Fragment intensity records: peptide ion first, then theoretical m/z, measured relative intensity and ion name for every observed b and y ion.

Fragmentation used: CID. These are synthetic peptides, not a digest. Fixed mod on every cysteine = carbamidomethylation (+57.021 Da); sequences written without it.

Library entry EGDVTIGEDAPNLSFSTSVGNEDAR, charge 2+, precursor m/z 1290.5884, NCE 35
moz = 361.183; i = 1; annotation = y3 / moz = 401.167; i = 2; annotation = b4 / moz = 490.226; i = 1; annotation = y4 / moz = 502.214; i = 2; annotation = b5 / moz = 615.298; i = 1; annotation = b6 /
moz = 635.289; i = 5; annotation = y12^2+ / moz = 661.290; i = 2; annotation = y6 / moz = 672.320; i = 3; annotation = b7 / moz = 760.358; i = 2; annotation = y7 / moz = 797.379; i = 3; annotation = y15^2+ /
moz = 801.362; i = 2; annotation = b8 / moz = 847.390; i = 3; annotation = y8 / moz = 890.411; i = 1; annotation = y17^2+ / moz = 916.389; i = 3; annotation = b9 / moz = 948.438; i = 4; annotation = y9 /
moz = 983.443; i = 1; annotation = y19^2+ / moz = 1035.470; i = 5; annotation = y10 / moz = 1039.985; i = 1; annotation = y20^2+ / moz = 1084.479; i = 54; annotation = b11 / moz = 1090.509; i = 3; annotation = y21^2+ /
moz = 1140.043; i = 1; annotation = y22^2+ / moz = 1182.539; i = 10; annotation = y11 / moz = 1197.556; i = 7; annotation = y23^2+ / moz = 1198.522; i = 100; annotation = b12 / moz = 1226.067; i = 19; annotation = y24^2+ /
moz = 1269.571; i = 22; annotation = y12 / moz = 1311.606; i = 75; annotation = b13 / moz = 1382.655; i = 23; annotation = y13 / moz = 1398.638; i = 2; annotation = b14 / moz = 1496.698; i = 18; annotation = y14 /
moz = 1545.707; i = 1; annotation = b15 / moz = 1593.750; i = 2; annotation = y15 / moz = 1632.739; i = 1; annotation = b16 / moz = 1664.787; i = 2; annotation = y16 / moz = 1733.786; i = 1; annotation = b17 /
moz = 1779.814; i = 1; annotation = y17 / moz = 1820.818; i = 2; annotation = b18 / moz = 1908.857; i = 1; annotation = y18 / moz = 1919.887; i = 81; annotation = b19 / moz = 1965.878; i = 1; annotation = y19 /
moz = 1976.908; i = 1; annotation = b20

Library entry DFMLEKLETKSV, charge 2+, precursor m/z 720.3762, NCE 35
moz = 205.118; i = 2; annotation = y2 / moz = 263.103; i = 42; annotation = b2 / moz = 333.213; i = 10; annotation = y3 / moz = 394.143; i = 54; annotation = b3 / moz = 402.745; i = 1; annotation = y7^2+ /
moz = 434.261; i = 30; annotation = y4 / moz = 439.228; i = 1; annotation = b7^2+ / moz = 467.266; i = 1; annotation = y8^2+ / moz = 507.227; i = 23; annotation = b4 / moz = 523.808; i = 12; annotation = y9^2+ /
moz = 554.273; i = 1; annotation = b9^2+ / moz = 563.304; i = 17; annotation = y5 / moz = 589.328; i = 52; annotation = y10^2+ / moz = 618.321; i = 12; annotation = b10^2+ / moz = 636.270; i = 28; annotation = b5 /
moz = 661.837; i = 99; annotation = b11^2+ / moz = 662.863; i = 100; annotation = y11^2+ / moz = 676.388; i = 23; annotation = y6 / moz = 764.365; i = 5; annotation = b6 / moz = 804.483; i = 41; annotation = y7 /
moz = 877.449; i = 29; annotation = b7 / moz = 933.525; i = 58; annotation = y8 / moz = 1006.491; i = 84; annotation = b8 / moz = 1046.609; i = 41; annotation = y9 / moz = 1107.539; i = 44; annotation = b9 /
moz = 1177.650; i = 12; annotation = y10 / moz = 1235.634; i = 41; annotation = b10 / moz = 1322.666; i = 1; annotation = b11

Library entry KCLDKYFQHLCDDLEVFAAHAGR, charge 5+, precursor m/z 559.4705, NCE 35
moz = 171.096; i = 1; annotation = y5^3+ / moz = 175.119; i = 2; annotation = y1 / moz = 194.775; i = 1; annotation = y6^3+ / moz = 215.784; i = 1; annotation = b5^3+ / moz = 220.622; i = 9; annotation = y4^2+ /
moz = 232.140; i = 4; annotation = y2 / moz = 243.798; i = 2; annotation = y7^3+ / moz = 256.140; i = 8; annotation = y5^2+ / moz = 259.126; i = 1; annotation = b4^2+ / moz = 270.139; i = 1; annotation = b6^3+ /
moz = 276.821; i = 1; annotation = y8^3+ / moz = 289.133; i = 1; annotation = b2 / moz = 291.659; i = 11; annotation = y6^2+ / moz = 303.178; i = 15; annotation = y3 / moz = 319.162; i = 1; annotation = b7^3+ /
moz = 323.173; i = 1; annotation = b5^2+ / moz = 357.530; i = 2; annotation = y10^3+ / moz = 365.193; i = 30; annotation = y7^2+ / moz = 395.872; i = 6; annotation = y11^3+ / moz = 402.217; i = 3; annotation = b3 /
moz = 404.705; i = 4; annotation = b6^2+ / moz = 407.534; i = 2; annotation = b9^3+ / moz = 414.727; i = 23; annotation = y8^2+ / moz = 434.214; i = 1; annotation = y12^3+ / moz = 440.236; i = 25; annotation = y4 /
moz = 445.229; i = 3; annotation = b10^3+ / moz = 478.239; i = 3; annotation = b7^2+ / moz = 479.249; i = 33; annotation = y9^2+ / moz = 487.558; i = 9; annotation = y13^3+ / moz = 498.572; i = 8; annotation = b11^3+ /
moz = 511.274; i = 26; annotation = y5 / moz = 517.244; i = 9; annotation = b4 / moz = 525.252; i = 24; annotation = y14^3+ / moz = 535.791; i = 19; annotation = y10^2+ / moz = 536.915; i = 16; annotation = b12^3+ /
moz = 542.268; i = 13; annotation = b8^2+ / moz = 575.257; i = 16; annotation = b13^3+ / moz = 582.311; i = 22; annotation = y6 / moz = 593.304; i = 13; annotation = y11^2+ / moz = 610.798; i = 31; annotation = b9^2+ /
moz = 612.952; i = 5; annotation = b14^3+ / moz = 613.625; i = 14; annotation = y16^3+ / moz = 645.339; i = 14; annotation = b5 / moz = 650.818; i = 21; annotation = y12^2+ / moz = 655.966; i = 34; annotation = b15^3+ /
moz = 662.648; i = 44; annotation = y17^3+ / moz = 667.340; i = 100; annotation = b10^2+ / moz = 688.989; i = 17; annotation = b16^3+ / moz = 717.002; i = 26; annotation = y18^3+ / moz = 729.379; i = 16; annotation = y7 /
moz = 730.833; i = 19; annotation = y13^2+ / moz = 761.691; i = 3; annotation = b18^3+ / moz = 785.370; i = 2; annotation = b19^3+ / moz = 787.375; i = 5; annotation = y14^2+ / moz = 798.043; i = 4; annotation = y20^3+ /
moz = 804.869; i = 3; annotation = b12^2+ / moz = 808.402; i = 1; annotation = b6 / moz = 828.448; i = 5; annotation = y8 / moz = 835.737; i = 1; annotation = y21^3+ / moz = 854.735; i = 12; annotation = b21^3+ /
moz = 855.904; i = 5; annotation = y15^2+ / moz = 862.382; i = 32; annotation = b13^2+ / moz = 873.742; i = 1; annotation = b22^3+ / moz = 918.924; i = 6; annotation = b14^2+ / moz = 955.471; i = 1; annotation = b7 /
moz = 957.490; i = 2; annotation = y9 / moz = 983.445; i = 24; annotation = b15^2+ / moz = 993.468; i = 1; annotation = y17^2+ / moz = 1032.979; i = 10; annotation = b16^2+ / moz = 1070.574; i = 1; annotation = y10 /
moz = 1075.000; i = 1; annotation = y18^2+ / moz = 1083.529; i = 1; annotation = b8 / moz = 1106.514; i = 1; annotation = b17^2+ / moz = 1177.551; i = 1; annotation = b19^2+ / moz = 1185.601; i = 1; annotation = y11 /
moz = 1196.561; i = 1; annotation = y20^2+ / moz = 1220.588; i = 1; annotation = b9 / moz = 1281.599; i = 1; annotation = b21^2+ / moz = 1300.628; i = 1; annotation = y12 / moz = 1333.672; i = 1; annotation = b10 /
moz = 1460.659; i = 1; annotation = y13 / moz = 1710.802; i = 1; annotation = y15

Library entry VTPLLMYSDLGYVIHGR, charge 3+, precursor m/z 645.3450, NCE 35
moz = 185.103; i = 1; annotation = y3^2+ / moz = 201.123; i = 3; annotation = b2 / moz = 232.140; i = 1; annotation = y2 / moz = 241.645; i = 1; annotation = y4^2+ / moz = 291.180; i = 1; annotation = y5^2+ /
moz = 298.176; i = 1; annotation = b3 / moz = 369.199; i = 1; annotation = y3 / moz = 372.711; i = 1; annotation = y6^2+ / moz = 401.222; i = 1; annotation = y7^2+ / moz = 411.260; i = 1; annotation = b4 /
moz = 457.764; i = 2; annotation = y8^2+ / moz = 482.283; i = 2; annotation = y4 / moz = 515.277; i = 2; annotation = y9^2+ / moz = 524.344; i = 3; annotation = b5 / moz = 558.793; i = 3; annotation = y10^2+ /
moz = 581.352; i = 1; annotation = y5 / moz = 640.325; i = 1; annotation = y11^2+ / moz = 655.385; i = 1; annotation = b6 / moz = 705.845; i = 12; annotation = y12^2+ / moz = 744.415; i = 1; annotation = y6 /
moz = 762.387; i = 10; annotation = y13^2+ / moz = 801.437; i = 1; annotation = y7 / moz = 818.929; i = 1; annotation = y14^2+ / moz = 851.947; i = 1; annotation = b15^2+ / moz = 867.456; i = 100; annotation = y15^2+ /
moz = 880.458; i = 1; annotation = b16^2+ / moz = 905.480; i = 1; annotation = b8 / moz = 914.521; i = 1; annotation = y8 / moz = 917.980; i = 1; annotation = y16^2+ / moz = 1020.507; i = 1; annotation = b9 /
moz = 1029.548; i = 1; annotation = y9 / moz = 1116.580; i = 1; annotation = y10 / moz = 1190.613; i = 1; annotation = b11 / moz = 1279.643; i = 1; annotation = y11 / moz = 1353.676; i = 1; annotation = b12

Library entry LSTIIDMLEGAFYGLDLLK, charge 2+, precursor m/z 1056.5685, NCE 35
moz = 302.171; i = 1; annotation = b3 / moz = 373.281; i = 5; annotation = y3 / moz = 415.255; i = 5; annotation = b4 / moz = 488.308; i = 16; annotation = y4 / moz = 520.295; i = 2; annotation = y9^2+ /
moz = 528.339; i = 8; annotation = b5 / moz = 601.392; i = 16; annotation = y5 / moz = 613.327; i = 2; annotation = y11^2+ / moz = 643.366; i = 12; annotation = b6 / moz = 658.413; i = 48; annotation = y6 /
moz = 669.869; i = 9; annotation = y12^2+ / moz = 735.389; i = 4; annotation = y13^2+ / moz = 774.407; i = 12; annotation = b7 / moz = 821.477; i = 60; annotation = y7 / moz = 849.445; i = 13; annotation = y15^2+ /
moz = 887.491; i = 7; annotation = b8 / moz = 905.987; i = 17; annotation = y16^2+ / moz = 956.510; i = 14; annotation = y17^2+ / moz = 968.545; i = 100; annotation = y8 / moz = 1000.026; i = 13; annotation = y18^2+ /
moz = 1016.533; i = 31; annotation = b9 / moz = 1039.582; i = 83; annotation = y9 / moz = 1073.555; i = 6; annotation = b10 / moz = 1096.604; i = 84; annotation = y10 / moz = 1144.592; i = 16; annotation = b11 /
moz = 1225.646; i = 54; annotation = y11 / moz = 1291.660; i = 14; annotation = b12 / moz = 1338.730; i = 36; annotation = y12 / moz = 1454.724; i = 29; annotation = b13 / moz = 1469.771; i = 12; annotation = y13 /
moz = 1584.798; i = 23; annotation = y14 / moz = 1624.829; i = 11; annotation = b15 / moz = 1697.882; i = 10; annotation = y15 / moz = 1739.856; i = 6; annotation = b16 / moz = 1810.966; i = 2; annotation = y16 /
moz = 1852.940; i = 9; annotation = b17 / moz = 1966.024; i = 8; annotation = b18

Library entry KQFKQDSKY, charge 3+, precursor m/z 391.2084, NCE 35
moz = 129.084; i = 45; annotation = b2^2+ / moz = 182.081; i = 36; annotation = y1 / moz = 199.108; i = 2; annotation = y3^2+ / moz = 257.161; i = 3; annotation = b2 / moz = 266.666; i = 4; annotation = b4^2+ /
moz = 310.176; i = 6; annotation = y2 / moz = 320.650; i = 22; annotation = y5^2+ / moz = 330.695; i = 12; annotation = b5^2+ / moz = 384.698; i = 15; annotation = y6^2+ / moz = 388.208; i = 1; annotation = b6^2+ /
moz = 397.208; i = 19; annotation = y3 / moz = 404.229; i = 10; annotation = b3 / moz = 431.725; i = 3; annotation = b7^2+ / moz = 458.232; i = 32; annotation = y7^2+ / moz = 495.772; i = 100; annotation = b8^2+ /
moz = 512.235; i = 29; annotation = y4 / moz = 522.261; i = 71; annotation = y8^2+ / moz = 532.324; i = 27; annotation = b4 / moz = 640.294; i = 7; annotation = y5 / moz = 768.389; i = 1; annotation = y6 /
moz = 775.410; i = 2; annotation = b6 / moz = 862.442; i = 3; annotation = b7

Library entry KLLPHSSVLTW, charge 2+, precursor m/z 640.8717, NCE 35
moz = 205.097; i = 10; annotation = y1 / moz = 242.186; i = 2; annotation = b2 / moz = 295.195; i = 1; annotation = b5^2+ / moz = 306.145; i = 26; annotation = y2 / moz = 355.270; i = 21; annotation = b3 /
moz = 382.227; i = 1; annotation = b7^2+ / moz = 415.214; i = 1; annotation = y7^2+ / moz = 419.229; i = 5; annotation = y3 / moz = 431.761; i = 3; annotation = b8^2+ / moz = 452.323; i = 2; annotation = b4 /
moz = 488.303; i = 16; annotation = b9^2+ / moz = 518.297; i = 2; annotation = y4 / moz = 520.282; i = 1; annotation = y9^2+ / moz = 538.827; i = 100; annotation = b10^2+ / moz = 589.382; i = 11; annotation = b5 /
moz = 605.329; i = 3; annotation = y5 / moz = 676.414; i = 5; annotation = b6 / moz = 692.361; i = 2; annotation = y6 / moz = 763.446; i = 3; annotation = b7 / moz = 829.420; i = 3; annotation = y7 /
moz = 862.515; i = 16; annotation = b8 / moz = 926.473; i = 46; annotation = y8 / moz = 975.599; i = 42; annotation = b9 / moz = 1039.557; i = 5; annotation = y9 / moz = 1076.646; i = 21; annotation = b10 /
moz = 1152.641; i = 4; annotation = y10